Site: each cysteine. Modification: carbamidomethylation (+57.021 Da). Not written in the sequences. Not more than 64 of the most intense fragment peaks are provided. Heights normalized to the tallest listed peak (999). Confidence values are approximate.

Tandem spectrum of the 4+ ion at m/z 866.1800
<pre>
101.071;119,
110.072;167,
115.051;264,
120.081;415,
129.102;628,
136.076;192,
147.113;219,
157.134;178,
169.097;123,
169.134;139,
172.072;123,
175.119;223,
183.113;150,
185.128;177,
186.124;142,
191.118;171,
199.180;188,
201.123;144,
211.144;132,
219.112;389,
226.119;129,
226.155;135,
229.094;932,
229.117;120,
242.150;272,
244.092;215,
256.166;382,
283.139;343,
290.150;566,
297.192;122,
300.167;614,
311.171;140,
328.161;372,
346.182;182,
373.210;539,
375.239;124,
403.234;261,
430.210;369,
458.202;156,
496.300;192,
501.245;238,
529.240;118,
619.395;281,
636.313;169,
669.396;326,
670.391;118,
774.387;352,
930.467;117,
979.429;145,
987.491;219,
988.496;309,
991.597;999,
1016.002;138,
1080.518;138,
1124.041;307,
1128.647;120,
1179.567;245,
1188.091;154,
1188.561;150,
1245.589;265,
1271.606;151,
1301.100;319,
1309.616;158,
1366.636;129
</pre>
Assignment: GGNVFAALIQDQSEEEEEEEKHPPKPAKPEK with an M+1 precursor
Confidence in the match: 90%
PTMs: none | Elemental formula: C150H234N40O54 | Matched intensity: 70% | Bonds covered: 14 of 30 | Protein match: ATP-binding cassette sub-family F member 1 (ABCF1, Q8NE71) | Protein positions: 128-158 | Species: Homo sapiens
Interpreted peaks: 101.07 immonium Q, 110.07 immonium H, 115.05 b2, 120.08 immonium F, 129.10 y1-H2O, 147.11 y1, 157.13 int AL-CO, 169.10 int PA, 172.07 int GN, 185.13 int AL, 191.12 int FA-CO, 219.11 int FA, 226.16 int PK, 229.09 b3, 242.15 y4-H2O^2, 244.09 int QD, 256.17 int AAL, 290.15 int FAA, 297.19 int KPA, 300.17 a4, 328.16 b4, 373.21 y3, 403.23 int FAAL, 458.20 b5-NH3, 496.30 y9^2, 529.24 b6-NH3, 619.40 int PPKPAK, 669.40 y6, 991.60 y9, 1016.00 y17^2, 1080.52 y18^2, 1124.04 y19^2, 1128.65 y10, 1179.57 y20-NH3^2, 1188.09 y20^2, 1245.59 y21^2, 1301.10 y22-NH3^2, 1309.62 y22^2

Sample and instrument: organism=Homo sapiens. Protein digestion was performed with trypsin. MS2 fragmentation method: HCD.